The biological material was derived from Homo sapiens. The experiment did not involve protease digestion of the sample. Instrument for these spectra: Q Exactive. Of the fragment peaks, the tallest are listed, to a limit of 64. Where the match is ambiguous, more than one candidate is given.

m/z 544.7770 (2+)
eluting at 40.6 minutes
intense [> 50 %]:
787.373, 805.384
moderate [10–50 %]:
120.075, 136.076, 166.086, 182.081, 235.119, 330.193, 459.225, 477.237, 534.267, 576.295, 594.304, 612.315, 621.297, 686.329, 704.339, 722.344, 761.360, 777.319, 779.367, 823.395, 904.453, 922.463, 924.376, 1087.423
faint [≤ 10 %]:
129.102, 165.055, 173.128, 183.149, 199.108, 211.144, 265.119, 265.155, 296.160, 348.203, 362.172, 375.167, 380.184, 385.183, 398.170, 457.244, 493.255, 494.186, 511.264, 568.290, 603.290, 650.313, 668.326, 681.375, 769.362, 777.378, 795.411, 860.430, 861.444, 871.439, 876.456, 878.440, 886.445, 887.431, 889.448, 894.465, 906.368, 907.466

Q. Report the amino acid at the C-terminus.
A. That is tyrosine (Y).

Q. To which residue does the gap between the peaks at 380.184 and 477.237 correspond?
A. The step is 97.053; proline (P) has residue mass 97.053 and matches it.

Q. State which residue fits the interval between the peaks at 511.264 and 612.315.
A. Here the gap is 101.051, a match for threonine (T) with its residue mass of 101.048.

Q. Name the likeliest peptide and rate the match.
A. HPLYTPPTY [99%]

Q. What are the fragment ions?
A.
  136.08 Y immonium
  182.08 y1
  235.12 b2
  265.12 y2-H2O
  296.16 internal TPP
  330.19 b3-H2O
  348.20 b3
  362.17 y3-H2O
  380.18 y3
  459.23 y4-H2O
  477.24 y4
  493.26 b4-H2O
  511.26 b4
  594.30 b5-H2O
  612.32 b5
  889.45 b8-H2O
  907.47 b8
Likely co-fragmented peptide: HPIEGSTTVF, 2+, precursor 544.28. Ions: y1 166.09, y2 265.16, b5 534.27, b6 621.30, b7 722.34, b8 823.40, b9 922.46